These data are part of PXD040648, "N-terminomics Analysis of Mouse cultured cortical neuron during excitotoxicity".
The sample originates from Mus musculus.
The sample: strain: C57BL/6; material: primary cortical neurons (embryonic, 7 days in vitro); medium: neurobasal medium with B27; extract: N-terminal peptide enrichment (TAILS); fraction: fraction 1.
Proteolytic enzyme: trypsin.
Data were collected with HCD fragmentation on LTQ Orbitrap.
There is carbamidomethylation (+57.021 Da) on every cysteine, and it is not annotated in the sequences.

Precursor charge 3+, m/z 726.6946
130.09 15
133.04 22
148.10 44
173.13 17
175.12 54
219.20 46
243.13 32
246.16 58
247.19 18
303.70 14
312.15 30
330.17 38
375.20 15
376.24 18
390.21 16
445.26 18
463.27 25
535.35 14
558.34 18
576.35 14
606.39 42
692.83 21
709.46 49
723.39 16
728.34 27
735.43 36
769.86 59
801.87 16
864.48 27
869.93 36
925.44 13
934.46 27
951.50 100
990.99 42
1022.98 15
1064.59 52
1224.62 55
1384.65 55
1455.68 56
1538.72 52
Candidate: (+32.06)-TLESIM(+15.99)ACCLSEEAK(+32.06)EAR
Conf.: good
Also possible: none found
Modifications: a deuterated dimethyl label on the N-terminus, oxidation on M6 and a deuterated dimethyl label on K15; Calculated mass: 2177.0618 Da; Intensity explained: 86%; Bonds covered: 17 of 17; Protein's organism: Mus musculus; Order not shown by the fragments: none
Interpreted peaks: y1 175.12 | y2 246.16 | y3 375.20 | y4 535.35 | y5 606.39 | y5²⁺ 303.70 | y6 735.43 | y7 864.48 | y8 951.50 | y9 1064.59 | y10 1224.62 | y11 1384.65 | y11²⁺ 692.83 | y12 1455.68 | y12²⁺ 728.34 | y13²⁺ 801.87 | y17²⁺ 1022.98 | b2 247.19 | b3 376.24 | b4 463.27 | b5 576.35 | b6 723.39 | y8-NH3 934.46 | y13-CH4SO 1538.72 | y13-CH4SO²⁺ 769.86 | y17-CH4SO²⁺ 990.99 | b4-H2O 445.26 | b5-H2O 558.34 | a2 219.20 | internal LE 243.13 | internal LES-H2O 312.15 | internal LES 330.17 | C(cam) immonium 133.04